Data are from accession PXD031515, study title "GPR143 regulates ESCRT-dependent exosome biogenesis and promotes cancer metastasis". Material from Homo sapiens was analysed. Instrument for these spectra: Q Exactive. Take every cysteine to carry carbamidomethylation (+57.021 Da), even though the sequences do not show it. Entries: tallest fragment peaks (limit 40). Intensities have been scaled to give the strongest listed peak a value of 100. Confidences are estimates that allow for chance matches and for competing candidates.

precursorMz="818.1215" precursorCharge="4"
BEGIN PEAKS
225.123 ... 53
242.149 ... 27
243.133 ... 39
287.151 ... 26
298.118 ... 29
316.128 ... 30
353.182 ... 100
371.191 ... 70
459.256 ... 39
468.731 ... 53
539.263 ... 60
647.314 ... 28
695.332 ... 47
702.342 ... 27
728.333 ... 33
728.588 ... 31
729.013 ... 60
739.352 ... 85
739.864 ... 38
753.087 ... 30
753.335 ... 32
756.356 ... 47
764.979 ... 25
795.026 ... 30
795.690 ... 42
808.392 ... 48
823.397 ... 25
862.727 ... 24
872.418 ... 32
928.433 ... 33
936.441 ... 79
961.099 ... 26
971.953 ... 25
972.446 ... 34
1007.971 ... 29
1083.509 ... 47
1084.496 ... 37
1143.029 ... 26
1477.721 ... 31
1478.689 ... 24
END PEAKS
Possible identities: no peptide assigned
Neutral mass: 3268.457 Da